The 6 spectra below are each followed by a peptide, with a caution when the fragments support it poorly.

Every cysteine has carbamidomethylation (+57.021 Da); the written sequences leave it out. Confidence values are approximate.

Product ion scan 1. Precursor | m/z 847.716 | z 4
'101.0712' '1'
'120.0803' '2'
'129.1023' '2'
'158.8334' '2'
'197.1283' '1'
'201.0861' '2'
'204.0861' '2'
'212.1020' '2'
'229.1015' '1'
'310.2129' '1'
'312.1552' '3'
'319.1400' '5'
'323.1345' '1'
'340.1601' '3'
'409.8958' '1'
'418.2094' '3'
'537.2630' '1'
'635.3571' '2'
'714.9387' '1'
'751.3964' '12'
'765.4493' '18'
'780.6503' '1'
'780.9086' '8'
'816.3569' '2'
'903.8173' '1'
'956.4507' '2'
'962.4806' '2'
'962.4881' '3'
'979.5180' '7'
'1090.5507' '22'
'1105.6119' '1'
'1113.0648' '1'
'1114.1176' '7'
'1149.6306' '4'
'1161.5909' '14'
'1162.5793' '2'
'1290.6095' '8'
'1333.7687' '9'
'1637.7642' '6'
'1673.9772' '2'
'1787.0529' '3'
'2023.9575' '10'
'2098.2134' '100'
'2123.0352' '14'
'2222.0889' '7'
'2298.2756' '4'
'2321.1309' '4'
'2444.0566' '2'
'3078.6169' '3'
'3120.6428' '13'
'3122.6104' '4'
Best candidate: VPLPSADAPNQAEPDVLVEKPEKVVPPPLVDK
Probability: 0.90
Share of listed intensity explained: 65%
Source protein: PDZ domain-containing protein 8 (PDZD8, Q8NEN9)
Protein's organism: Homo sapiens
Peak labels:
101.07 immonium Q
129.10 y1-H2O
197.13 b2
201.09 internal-AE
212.10 internal-PN
310.21 b3
312.16 internal-PDV
340.16 internal-PNQ
751.40 b8
765.45 y7
962.49 b10
1090.55 b11
1105.61 y20-NH3++
1114.12 y20++
1149.63 y21++
1161.59 b12
1290.61 b13
1673.98 y15
1787.05 y16
2098.21 y19
2298.28 y21
3078.62 y29

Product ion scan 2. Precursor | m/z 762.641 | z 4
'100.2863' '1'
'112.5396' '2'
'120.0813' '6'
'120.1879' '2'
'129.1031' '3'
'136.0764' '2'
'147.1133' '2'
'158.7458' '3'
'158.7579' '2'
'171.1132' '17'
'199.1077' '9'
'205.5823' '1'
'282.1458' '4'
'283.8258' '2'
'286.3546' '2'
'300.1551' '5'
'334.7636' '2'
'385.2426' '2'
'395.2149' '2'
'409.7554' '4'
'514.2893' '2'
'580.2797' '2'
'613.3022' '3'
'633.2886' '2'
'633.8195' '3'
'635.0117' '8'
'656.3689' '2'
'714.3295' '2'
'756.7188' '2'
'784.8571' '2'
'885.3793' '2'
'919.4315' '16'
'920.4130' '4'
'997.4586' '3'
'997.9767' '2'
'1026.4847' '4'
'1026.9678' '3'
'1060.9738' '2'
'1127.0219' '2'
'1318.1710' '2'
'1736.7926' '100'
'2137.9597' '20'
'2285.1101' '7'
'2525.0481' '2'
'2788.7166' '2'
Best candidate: unknown

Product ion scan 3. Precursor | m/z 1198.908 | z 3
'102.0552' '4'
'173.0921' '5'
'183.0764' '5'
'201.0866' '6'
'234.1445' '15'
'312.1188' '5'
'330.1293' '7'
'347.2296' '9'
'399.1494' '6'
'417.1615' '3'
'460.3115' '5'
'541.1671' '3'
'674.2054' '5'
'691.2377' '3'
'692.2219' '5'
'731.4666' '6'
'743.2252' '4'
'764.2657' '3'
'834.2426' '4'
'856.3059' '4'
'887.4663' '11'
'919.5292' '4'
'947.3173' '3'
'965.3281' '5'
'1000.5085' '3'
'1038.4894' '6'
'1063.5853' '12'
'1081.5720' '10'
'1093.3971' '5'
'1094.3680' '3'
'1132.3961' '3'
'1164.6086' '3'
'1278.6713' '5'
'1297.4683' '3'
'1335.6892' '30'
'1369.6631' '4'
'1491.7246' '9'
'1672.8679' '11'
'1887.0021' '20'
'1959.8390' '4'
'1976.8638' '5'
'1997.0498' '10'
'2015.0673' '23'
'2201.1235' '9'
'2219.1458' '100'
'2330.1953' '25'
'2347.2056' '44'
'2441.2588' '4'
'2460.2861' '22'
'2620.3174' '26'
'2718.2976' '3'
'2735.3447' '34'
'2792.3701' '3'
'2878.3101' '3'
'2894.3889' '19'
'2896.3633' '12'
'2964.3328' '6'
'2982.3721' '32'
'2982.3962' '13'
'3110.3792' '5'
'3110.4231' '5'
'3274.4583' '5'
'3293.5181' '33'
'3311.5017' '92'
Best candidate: unidentified

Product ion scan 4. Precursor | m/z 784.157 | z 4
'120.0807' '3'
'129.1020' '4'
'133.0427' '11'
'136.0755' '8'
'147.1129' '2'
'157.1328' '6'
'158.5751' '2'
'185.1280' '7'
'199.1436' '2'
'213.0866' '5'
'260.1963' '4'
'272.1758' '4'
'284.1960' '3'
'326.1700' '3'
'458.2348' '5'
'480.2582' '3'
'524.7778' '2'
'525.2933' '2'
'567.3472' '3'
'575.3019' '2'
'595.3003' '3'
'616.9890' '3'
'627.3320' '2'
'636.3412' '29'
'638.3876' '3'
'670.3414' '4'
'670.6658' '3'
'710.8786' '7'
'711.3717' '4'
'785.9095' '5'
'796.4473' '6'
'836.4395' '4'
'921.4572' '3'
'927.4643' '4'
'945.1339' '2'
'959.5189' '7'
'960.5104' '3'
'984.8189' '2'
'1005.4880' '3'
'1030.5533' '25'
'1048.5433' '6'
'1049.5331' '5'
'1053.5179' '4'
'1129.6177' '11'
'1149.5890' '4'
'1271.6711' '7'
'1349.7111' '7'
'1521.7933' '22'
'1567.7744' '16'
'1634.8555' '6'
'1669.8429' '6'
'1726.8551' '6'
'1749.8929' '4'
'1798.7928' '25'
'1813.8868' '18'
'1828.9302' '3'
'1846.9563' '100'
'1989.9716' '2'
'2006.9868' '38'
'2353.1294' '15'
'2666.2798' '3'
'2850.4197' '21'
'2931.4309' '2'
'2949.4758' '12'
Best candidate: no reliable match

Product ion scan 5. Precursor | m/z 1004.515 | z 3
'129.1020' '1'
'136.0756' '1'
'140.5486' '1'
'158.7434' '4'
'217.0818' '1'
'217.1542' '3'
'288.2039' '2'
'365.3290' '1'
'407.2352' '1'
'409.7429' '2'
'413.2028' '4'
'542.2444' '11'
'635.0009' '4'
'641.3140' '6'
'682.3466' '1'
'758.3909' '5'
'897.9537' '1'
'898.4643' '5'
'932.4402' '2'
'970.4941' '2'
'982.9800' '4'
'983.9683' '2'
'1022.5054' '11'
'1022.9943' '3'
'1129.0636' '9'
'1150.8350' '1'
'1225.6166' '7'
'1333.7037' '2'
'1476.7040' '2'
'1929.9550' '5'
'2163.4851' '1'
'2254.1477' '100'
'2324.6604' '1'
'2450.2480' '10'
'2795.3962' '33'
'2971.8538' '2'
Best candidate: no confident match

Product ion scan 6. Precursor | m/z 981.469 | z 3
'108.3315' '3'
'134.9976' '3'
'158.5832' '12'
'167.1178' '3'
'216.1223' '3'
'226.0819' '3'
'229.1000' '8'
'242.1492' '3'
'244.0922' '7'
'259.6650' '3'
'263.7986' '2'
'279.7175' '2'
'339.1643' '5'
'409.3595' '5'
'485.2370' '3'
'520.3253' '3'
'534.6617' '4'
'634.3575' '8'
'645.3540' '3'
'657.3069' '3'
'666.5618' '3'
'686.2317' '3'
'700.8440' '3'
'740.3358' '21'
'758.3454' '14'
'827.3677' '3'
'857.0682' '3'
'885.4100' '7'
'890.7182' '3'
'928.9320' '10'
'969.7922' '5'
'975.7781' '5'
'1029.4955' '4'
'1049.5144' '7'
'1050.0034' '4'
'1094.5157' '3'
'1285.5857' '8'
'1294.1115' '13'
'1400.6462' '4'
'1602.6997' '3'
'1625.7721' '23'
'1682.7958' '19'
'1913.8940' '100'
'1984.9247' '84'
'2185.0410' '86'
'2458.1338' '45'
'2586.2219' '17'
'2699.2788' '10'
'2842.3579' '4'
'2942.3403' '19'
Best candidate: no confident match

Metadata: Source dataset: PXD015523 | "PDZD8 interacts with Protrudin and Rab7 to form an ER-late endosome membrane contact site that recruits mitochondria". Source organism: Homo sapiens. DSP-crosslinked HCT116 lysates; antibody pull-down on protein G magnetic beads, on-column trypsin digestion, C18 StageTips; 50 cm PepMap column, 140 min gradient, Q Exactive Plus, data-dependent top-10 HCD; MaxQuant/Andromeda peak lists. Digested with trypsin. MS used: Q Exactive Plus. Where isotope peaks gave a fragment's charge, it was converted to its singly charged m/z.